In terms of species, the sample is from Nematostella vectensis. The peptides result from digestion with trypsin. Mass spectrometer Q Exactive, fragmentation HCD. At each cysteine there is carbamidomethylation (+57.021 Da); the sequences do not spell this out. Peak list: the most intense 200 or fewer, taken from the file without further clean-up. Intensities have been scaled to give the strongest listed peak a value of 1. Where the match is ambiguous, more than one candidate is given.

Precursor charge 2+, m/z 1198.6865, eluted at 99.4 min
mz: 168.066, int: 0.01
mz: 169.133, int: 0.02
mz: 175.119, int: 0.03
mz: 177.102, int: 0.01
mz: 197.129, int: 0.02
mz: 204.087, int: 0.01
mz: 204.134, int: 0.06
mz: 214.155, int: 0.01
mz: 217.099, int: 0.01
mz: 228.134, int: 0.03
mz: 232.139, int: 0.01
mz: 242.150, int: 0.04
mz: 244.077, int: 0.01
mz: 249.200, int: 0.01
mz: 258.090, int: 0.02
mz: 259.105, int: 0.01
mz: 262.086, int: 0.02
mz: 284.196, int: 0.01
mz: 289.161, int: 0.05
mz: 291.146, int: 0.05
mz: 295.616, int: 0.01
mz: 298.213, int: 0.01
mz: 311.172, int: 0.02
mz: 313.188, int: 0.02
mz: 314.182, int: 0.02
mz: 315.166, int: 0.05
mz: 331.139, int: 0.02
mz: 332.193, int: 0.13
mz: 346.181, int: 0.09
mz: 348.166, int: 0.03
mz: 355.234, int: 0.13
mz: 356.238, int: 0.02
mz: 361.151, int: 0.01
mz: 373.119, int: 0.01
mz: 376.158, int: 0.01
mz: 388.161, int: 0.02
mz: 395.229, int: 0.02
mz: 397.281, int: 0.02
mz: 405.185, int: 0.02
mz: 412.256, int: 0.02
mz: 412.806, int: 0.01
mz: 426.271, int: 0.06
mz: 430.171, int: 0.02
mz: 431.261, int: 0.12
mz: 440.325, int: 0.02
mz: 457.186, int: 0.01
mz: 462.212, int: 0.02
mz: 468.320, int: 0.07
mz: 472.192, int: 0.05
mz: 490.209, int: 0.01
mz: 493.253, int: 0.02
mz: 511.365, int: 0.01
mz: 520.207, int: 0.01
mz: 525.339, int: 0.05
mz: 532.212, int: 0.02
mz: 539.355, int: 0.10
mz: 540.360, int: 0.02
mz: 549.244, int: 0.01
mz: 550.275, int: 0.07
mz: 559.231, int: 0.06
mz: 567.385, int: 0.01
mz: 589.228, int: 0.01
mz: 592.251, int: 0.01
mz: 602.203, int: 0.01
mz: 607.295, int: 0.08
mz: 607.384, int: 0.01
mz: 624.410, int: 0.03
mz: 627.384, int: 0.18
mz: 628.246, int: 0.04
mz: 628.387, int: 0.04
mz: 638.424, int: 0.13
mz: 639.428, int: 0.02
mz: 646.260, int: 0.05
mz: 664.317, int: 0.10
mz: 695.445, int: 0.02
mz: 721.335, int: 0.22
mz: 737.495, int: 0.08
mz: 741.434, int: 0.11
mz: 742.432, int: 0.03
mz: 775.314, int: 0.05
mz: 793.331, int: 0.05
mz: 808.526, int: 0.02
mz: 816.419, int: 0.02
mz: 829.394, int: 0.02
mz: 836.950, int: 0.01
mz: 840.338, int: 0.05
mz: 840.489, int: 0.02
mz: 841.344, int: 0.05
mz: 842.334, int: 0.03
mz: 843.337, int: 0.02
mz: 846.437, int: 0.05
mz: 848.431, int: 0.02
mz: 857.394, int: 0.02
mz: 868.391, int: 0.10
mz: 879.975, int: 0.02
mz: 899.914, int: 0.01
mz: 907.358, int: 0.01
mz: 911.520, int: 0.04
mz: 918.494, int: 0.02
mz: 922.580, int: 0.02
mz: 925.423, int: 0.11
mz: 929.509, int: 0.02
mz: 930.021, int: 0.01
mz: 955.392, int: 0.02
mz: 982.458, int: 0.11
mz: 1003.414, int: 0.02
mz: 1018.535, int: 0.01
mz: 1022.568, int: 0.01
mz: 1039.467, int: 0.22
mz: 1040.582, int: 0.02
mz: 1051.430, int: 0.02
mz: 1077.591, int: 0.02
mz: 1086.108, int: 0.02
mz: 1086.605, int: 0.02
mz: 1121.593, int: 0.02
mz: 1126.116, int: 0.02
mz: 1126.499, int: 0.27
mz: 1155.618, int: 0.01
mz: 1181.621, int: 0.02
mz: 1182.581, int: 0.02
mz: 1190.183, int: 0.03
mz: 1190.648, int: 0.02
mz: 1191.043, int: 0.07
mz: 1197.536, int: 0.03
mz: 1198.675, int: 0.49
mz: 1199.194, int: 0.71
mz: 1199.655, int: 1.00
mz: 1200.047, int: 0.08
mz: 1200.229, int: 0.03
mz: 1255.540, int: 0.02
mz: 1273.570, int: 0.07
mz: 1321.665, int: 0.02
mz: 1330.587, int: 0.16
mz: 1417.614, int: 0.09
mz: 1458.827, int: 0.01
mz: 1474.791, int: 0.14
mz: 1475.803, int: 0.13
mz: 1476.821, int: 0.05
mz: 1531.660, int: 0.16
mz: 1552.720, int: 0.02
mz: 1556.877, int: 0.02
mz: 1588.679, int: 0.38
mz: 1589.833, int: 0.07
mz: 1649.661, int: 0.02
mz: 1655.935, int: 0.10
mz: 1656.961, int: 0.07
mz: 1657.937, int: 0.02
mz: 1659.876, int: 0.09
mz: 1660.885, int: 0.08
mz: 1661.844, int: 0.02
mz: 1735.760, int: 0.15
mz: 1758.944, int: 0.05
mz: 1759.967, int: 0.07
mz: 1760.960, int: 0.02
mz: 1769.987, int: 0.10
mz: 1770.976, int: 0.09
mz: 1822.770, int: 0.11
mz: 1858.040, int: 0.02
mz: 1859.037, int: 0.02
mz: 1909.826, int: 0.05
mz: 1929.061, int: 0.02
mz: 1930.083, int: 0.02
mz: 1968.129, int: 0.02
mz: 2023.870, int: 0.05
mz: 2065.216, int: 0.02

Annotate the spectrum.
y2 +GK (204.134); y3 +Q (332.193); y4 +V (431.261); y6 +PV (627.384); y7 +N (741.434); y8 +V (840.489); y9 +A (911.520); y10 +E (1040.582); y14 (1474.791); y16 +AN (1659.876); y17 +V (1758.944); y17(2+) (879.975); y18 +V (1858.040); y18(2+) (929.509); y19 +A (1929.061); b3 +IIQ (355.234); b4 +L (468.320); b5 +A (539.355); b6 +V (638.424); b7 +V (737.495); b8 +A (808.526); b9 +N (922.580); b15 (1556.877); b16 +V (1655.935); b17 +N (1769.987); b20 +PVV (2065.216); y3-18 (314.182); y3-17 (315.166); y10-18 (1022.568); a4 (440.325); precursor-17(2+) (1190.183); internal LAV (284.196); internal VNP (311.172); internal QLA (313.188); internal QLAV (412.256); internal IQLA (426.271); b3 13C (356.238); b5 13C (540.360); y6 13C (628.387); b6 13C (639.428); y7 13C (742.432); y14 13C (1475.803); y16 13C (1660.885); b17 13C (1770.976); y18 13C (1859.037)

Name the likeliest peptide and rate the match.
* IIQLAVVANPSHLEAVNPVVQGK [0.99]

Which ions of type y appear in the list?
y2, y3, y4, y6, y7, y8, y9, y10, y14, y16, y17, y18 and y19.